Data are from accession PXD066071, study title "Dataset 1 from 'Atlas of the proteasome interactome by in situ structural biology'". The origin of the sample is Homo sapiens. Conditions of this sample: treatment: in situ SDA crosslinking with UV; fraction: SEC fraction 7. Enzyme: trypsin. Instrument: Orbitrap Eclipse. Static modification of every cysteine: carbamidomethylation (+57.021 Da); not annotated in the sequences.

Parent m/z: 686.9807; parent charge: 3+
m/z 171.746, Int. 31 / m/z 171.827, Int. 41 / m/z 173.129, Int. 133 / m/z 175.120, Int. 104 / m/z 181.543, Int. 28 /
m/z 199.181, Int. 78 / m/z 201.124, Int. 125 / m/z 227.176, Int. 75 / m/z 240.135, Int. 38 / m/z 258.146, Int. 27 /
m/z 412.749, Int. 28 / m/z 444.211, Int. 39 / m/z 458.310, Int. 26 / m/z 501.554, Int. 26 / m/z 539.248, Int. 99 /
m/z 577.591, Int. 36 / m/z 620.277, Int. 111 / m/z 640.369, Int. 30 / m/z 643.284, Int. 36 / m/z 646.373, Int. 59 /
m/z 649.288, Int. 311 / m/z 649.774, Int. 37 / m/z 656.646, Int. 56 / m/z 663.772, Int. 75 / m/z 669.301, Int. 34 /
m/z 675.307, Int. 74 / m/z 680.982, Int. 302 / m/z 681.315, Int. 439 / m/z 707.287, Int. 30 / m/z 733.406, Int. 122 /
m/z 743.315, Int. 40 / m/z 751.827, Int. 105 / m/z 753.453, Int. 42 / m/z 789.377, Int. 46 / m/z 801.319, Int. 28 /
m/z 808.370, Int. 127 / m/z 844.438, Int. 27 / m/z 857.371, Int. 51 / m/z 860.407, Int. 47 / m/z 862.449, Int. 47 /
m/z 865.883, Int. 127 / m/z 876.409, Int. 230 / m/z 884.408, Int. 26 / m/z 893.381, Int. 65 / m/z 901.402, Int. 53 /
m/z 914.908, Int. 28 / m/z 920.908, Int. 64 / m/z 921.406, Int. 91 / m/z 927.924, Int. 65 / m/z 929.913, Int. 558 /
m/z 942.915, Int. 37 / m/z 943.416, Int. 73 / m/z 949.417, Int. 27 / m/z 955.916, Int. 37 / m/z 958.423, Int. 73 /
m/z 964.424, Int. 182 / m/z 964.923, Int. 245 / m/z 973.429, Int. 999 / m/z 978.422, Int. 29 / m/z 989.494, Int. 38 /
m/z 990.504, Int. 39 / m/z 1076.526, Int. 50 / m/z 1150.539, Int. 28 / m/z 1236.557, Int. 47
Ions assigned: none
Candidate: not identified
Observed mass: 2057.920 Da